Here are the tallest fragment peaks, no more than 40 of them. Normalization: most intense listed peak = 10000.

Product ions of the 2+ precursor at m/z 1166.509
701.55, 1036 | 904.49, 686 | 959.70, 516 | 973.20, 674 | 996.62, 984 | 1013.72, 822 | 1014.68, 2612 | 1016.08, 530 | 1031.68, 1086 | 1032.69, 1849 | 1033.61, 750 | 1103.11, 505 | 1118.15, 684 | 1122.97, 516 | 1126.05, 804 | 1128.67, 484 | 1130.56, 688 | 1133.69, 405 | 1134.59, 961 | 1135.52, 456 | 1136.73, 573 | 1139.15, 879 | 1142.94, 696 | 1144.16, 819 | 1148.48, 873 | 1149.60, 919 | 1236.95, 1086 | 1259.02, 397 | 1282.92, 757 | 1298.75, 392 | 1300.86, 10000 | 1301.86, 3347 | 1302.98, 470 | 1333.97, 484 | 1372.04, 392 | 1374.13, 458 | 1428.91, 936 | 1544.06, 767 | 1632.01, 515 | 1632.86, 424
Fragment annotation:
701.55	y6
959.70	y8 +EE
1300.86	y11 +PPM(+15.99)
1372.04	y12 +A
1428.91	y13 +G
1544.06	y14 +N(+0.98)
904.49	b9
1032.69	b11 +GA
1632.01	b16
1282.92	y11-H2O
1014.68	b11-H2O
1033.61	b11+i
1301.86	y11+i
1632.86	b16+i
Call: VESAEGTDN(+0.98)GAPPM(+15.99)EEPVETQK
Confidence in the match: 0.85
Next best: none in contention
Elemental formula: C95H150N24O42S | Matched intensity: 58% | Cleavages seen: 6 of 21 | Stretches of unproven order: V1-D8, P12-M14, P17-K22

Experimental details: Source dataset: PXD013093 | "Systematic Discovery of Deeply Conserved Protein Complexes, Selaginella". Sampled organism(s): Selaginella moellendorffii. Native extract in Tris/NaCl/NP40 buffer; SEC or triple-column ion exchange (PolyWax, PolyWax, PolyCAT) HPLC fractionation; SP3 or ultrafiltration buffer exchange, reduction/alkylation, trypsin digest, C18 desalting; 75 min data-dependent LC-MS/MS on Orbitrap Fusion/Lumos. The peptides come from proteins digested with trypsin. These spectra were measured on Orbitrap Fusion Lumos. The fragment scans are low resolution (about ±0.5 m/z).